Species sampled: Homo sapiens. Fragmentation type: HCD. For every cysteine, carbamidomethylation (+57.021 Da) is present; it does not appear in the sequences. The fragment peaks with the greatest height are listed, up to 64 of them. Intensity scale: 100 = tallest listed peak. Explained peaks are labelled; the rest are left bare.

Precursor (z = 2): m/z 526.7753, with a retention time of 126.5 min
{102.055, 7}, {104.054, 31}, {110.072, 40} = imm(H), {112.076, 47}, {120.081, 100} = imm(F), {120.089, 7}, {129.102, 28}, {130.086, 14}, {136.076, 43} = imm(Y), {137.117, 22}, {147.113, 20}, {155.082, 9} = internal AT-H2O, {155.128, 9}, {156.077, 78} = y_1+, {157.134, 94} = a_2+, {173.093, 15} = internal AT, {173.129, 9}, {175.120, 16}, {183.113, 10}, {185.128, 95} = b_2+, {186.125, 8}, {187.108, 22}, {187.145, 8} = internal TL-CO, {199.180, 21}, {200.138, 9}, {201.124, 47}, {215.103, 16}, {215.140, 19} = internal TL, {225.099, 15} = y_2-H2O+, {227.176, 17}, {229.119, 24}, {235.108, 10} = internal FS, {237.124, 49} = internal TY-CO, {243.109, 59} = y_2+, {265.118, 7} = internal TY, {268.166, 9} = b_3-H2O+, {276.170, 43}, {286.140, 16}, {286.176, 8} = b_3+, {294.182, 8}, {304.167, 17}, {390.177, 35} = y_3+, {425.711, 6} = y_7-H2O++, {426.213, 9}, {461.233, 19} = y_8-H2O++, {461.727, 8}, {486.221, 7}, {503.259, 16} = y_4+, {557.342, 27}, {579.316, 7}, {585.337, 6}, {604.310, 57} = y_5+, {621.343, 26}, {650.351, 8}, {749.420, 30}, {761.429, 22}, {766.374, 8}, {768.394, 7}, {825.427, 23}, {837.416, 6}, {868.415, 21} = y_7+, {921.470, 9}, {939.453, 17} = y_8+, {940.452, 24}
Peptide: IATYTLFSH (prob. 99%)
Calculated monoisotopic mass: 1051.5338 Da
Share of listed intensity explained: 54%
Protein's organism: Homo sapiens
Neutral mass: 1051.536 Da
Order not fixed by the main ion series: none